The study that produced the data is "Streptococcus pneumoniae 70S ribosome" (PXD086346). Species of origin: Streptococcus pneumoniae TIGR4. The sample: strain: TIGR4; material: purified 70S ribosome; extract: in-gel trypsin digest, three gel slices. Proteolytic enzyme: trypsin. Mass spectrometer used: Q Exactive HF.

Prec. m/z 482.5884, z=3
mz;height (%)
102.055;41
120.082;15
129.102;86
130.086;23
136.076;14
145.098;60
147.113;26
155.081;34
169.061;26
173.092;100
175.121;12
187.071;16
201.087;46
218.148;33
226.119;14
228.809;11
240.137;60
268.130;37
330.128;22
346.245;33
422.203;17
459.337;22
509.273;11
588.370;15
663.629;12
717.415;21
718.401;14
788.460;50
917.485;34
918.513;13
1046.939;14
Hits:
1. EGVATAEAEEIKAK, probability 99%
Elemental formula: C61H104N16O24
Calculated monoisotopic mass: 1444.7409 Da
Matched intensity: 78%
Source protein: Large ribosomal subunit protein bL12 (rplL, P0A471)
Measured neutral mass: 1444.743 Da
Order not fixed by the main ion series: E1-G2, V3-A6
Interpreted peaks: 102.055 is a1 | 129.102 is y1-H2O | 130.086 is y1-NH3 | 145.098 is internal-AT-CO | 147.113 is y1 | 155.081 is internal-AT-H2O | 169.061 is b2-H2O | 173.092 is internal-AT | 187.071 is b2 | 201.087 is internal-AE | 218.148 is y2 | 268.130 is b3-H2O | 330.128 is internal-EAE | 346.245 is y3 | 459.337 is y4 | 588.370 is y5 | 717.415 is y6 | 788.460 is y7 | 917.485 is y8